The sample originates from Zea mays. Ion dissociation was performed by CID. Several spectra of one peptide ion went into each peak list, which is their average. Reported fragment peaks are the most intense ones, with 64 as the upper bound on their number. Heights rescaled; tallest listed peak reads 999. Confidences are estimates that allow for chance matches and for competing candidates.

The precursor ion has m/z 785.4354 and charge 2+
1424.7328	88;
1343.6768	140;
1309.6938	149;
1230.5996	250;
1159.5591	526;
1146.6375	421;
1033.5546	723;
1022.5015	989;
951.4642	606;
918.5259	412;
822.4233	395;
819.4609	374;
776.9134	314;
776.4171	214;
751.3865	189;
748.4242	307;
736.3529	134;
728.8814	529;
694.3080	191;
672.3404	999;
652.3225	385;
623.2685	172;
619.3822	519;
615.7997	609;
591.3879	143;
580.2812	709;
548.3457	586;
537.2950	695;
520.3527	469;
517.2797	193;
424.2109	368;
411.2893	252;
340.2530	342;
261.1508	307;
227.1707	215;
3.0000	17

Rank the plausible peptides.
ILLAHAEAVDLYNK (99%)

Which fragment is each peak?
227.1707  b2
261.1508  y2
340.2530  b3
411.2893  b4
424.2109  y3
517.2797  b10 2+
520.3527  a5
537.2950  y4
548.3457  b5
580.2812  y10 2+
591.3879  a6
615.7997  y11 2+
619.3822  b6
652.3225  y5
672.3404  y12 2+
728.8814  y13 2+
748.4242  b7
751.3865  y6
776.4171  precursor-H2O 2+
776.9134  precursor-NH3 2+
819.4609  b8
822.4233  y7
918.5259  b9
951.4642  y8
1022.5015  y9
1033.5546  b10
1146.6375  b11
1159.5591  y10
1230.5996  y11
1309.6938  b12
1343.6768  y12